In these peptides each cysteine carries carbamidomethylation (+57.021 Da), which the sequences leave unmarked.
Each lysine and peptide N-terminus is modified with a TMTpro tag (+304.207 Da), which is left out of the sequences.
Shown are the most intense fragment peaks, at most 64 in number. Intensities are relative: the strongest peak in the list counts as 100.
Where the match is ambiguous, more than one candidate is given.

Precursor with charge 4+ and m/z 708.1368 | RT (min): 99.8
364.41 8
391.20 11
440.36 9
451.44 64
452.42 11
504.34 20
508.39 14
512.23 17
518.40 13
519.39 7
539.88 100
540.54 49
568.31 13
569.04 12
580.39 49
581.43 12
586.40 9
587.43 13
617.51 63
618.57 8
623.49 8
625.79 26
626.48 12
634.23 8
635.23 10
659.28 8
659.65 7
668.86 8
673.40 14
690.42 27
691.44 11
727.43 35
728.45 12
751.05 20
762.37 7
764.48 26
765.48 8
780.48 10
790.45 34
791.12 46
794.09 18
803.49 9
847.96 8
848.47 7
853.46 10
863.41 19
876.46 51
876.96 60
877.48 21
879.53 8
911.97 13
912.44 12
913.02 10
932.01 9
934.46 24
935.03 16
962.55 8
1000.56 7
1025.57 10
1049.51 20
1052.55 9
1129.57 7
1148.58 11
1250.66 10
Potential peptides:
1. NVVFDQAGDPVLSDIEVFEK (confident)
PTMs: only the fixed ones | Formula: C116[13C]14H203N25[15N]4O40 | Cleavages seen: 12 of 19 | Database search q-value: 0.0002 | Observed mass: 2828.518 Da | Order not fixed by the main ion series: N1-V2, P10-L12, S13-V17
Ions assigned:
y3++: 364.41
a1: 391.20
y1: 451.44
y1 M+1: 452.42
b2: 518.40
b7++: 539.88
y2: 580.39
y2 M+1: 581.43
b3: 617.51
b3 M+1: 618.57
y3: 727.43
y3 M+1: 728.45
b4: 764.48
b4 M+1: 765.48
b12++: 780.48
y11++: 790.45
y12++: 847.96
y13++: 876.96
b5: 879.53
y14++: 911.97
b9: 1250.66

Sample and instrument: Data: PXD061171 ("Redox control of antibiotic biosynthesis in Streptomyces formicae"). The biological source of the sample is Streptomyces formicae. Sample details: material: whole-cell biomass; medium: SFM agar; time: 5 days growth. The protease here was trypsin. Fragment spectra were generated by CID and measured on Orbitrap Eclipse. Low-resolution MS/MS; allow 0.5 m/z on fragment masses.